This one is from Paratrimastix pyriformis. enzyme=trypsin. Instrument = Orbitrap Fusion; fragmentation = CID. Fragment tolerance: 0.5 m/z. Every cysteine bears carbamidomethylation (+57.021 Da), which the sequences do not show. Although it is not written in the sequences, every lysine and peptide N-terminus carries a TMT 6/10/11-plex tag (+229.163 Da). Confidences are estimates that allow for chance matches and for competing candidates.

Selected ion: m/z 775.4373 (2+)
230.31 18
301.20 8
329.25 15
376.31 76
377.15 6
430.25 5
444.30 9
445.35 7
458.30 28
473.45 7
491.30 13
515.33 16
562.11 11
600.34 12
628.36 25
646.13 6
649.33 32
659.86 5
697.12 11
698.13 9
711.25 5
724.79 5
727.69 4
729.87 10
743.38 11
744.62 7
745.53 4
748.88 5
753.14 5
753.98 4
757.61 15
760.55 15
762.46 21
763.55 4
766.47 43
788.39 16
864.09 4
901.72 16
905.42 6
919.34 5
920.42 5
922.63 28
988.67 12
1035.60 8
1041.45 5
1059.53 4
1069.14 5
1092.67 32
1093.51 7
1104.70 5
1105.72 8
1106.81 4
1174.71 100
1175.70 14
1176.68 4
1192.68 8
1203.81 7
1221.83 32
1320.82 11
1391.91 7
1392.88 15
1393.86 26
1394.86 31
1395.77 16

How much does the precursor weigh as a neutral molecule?
A neutral mass of 1548.860 Da follows from (m/z − 1.00728) × 2.

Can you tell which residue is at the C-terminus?
Lysine (K)

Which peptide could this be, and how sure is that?
VEGLCLSADK
Reliability: 99%

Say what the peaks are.
- 376.31: y1
- 491.30: y2
- 562.11: y3
- 649.33: y4
- 762.46: y5
- 922.63: y6
- 1035.60: y7
- 1092.67: y8
- 1221.83: y9
- 329.25: b1
- 458.30: b2
- 515.33: b3
- 628.36: b4
- 788.39: b5
- 901.72: b6
- 988.67: b7
- 1059.53: b8
- 1174.71: b9
- 473.45: y2-H2O
- 905.42: y6-NH3
- 1203.81: y9-H2O
- 1041.45: b8-H2O
- 301.20: a1
- 430.25: a2
- 600.34: a4
- 766.47: precursor-H2O++
- 377.15: y1 isotope
- 763.55: y5 isotope
- 1093.51: y8 isotope
- 1175.70: b9 isotope

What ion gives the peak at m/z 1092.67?
The ion y8 gives the peak at m/z 1092.67; it corresponds to the last 8 residues (GLCLSADK), charge 1+.